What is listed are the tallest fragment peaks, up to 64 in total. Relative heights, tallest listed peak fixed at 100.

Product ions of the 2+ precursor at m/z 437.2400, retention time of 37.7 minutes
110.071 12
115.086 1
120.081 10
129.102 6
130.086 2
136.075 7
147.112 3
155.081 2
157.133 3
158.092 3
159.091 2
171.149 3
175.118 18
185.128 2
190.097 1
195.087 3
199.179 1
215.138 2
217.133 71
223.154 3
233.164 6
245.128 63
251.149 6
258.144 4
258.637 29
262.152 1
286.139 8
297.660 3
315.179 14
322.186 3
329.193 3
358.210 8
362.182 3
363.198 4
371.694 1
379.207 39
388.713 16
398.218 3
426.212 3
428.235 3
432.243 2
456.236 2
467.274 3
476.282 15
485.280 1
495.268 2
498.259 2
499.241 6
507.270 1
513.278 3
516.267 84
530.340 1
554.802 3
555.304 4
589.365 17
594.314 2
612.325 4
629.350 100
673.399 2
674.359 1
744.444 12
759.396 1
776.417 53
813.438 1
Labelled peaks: y5 (629.350); y4 (516.267); a2 (217.133); b2 (245.128); y6 (776.417); y3 (379.207); y4 2+ (258.637); y1 (175.118); y6 2+ (388.713); y5 2+ (315.179); imm. H (110.071); imm. F (120.081); b3 (358.210); internal LH (251.149); y4-NH3 (499.241); y5-NH3 (612.325); a4 (467.274); internal LH-CO (223.154); y1-NH3 (158.092); y2 (322.186); internal FLH (398.218); parent-H2O 2+ (428.235); internal HG (195.087); y3-NH3 (362.182); b4 (495.268); y4-H2O (498.259); y6-NH3 (759.396)
Proposed peptide: PFLHGFR
Conf.: 0.99
Molecular formula: C43H60N12O8
Matched intensity: 80%
Source protein: Ankyrin repeat and SOCS box protein 6 (ASB6, Q9NWX5)
Taxon: Homo sapiens
Order taken from the database: none

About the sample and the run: The sample material stems from Homo sapiens. Enzymatic digestion was performed using trypsin. Spectra were acquired by HCD fragmentation.